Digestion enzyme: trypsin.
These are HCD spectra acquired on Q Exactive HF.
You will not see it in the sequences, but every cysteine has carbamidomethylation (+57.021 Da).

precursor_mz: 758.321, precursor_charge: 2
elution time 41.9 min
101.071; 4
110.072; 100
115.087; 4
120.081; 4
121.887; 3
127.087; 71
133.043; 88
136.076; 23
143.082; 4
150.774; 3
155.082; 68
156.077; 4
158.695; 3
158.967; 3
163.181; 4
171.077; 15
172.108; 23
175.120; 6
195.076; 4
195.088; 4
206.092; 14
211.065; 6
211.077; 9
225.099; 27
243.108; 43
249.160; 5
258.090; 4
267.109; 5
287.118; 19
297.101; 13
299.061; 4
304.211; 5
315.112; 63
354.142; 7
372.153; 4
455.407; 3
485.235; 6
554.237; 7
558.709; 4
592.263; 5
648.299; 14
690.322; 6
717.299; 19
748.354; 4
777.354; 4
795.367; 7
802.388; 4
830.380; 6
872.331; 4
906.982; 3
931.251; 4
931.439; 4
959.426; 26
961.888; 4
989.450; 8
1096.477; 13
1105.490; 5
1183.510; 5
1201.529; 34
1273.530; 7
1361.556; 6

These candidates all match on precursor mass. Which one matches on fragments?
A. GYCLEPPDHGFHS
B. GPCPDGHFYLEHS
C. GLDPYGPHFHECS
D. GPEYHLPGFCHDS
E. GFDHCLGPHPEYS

Answer: B (GPCPDGHFYLEHS). Counting the matched b and y ions gives 2 for A, 11 for B, 0 for C, 2 for D and 0 for E.

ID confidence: 99%
What each peak is:
ion	m/z
y2 +HS	243.108
y3 +E	372.153
y4 +L	485.235
y5 +Y	648.299
y6 +F	795.367
y8 +GH	989.450
y10 +PD	1201.529
y11 +C	1361.556
b2 +GP	155.082
b3 +C	315.112
b11	1273.530
y2-H2O	225.099
y3-H2O	354.142
y6-H2O	777.354
y10-H2O	1183.510
y10-H2O++	592.263
b3-H2O	297.101
a2	127.087
a3	287.118
GH internal	195.088
PC internal	258.090
EH internal	267.109
PDGHF internal	554.237
PDGHFY internal	717.299
imm. H	110.072
imm. F	120.081
imm. C(cam)	133.043
imm. Y	136.076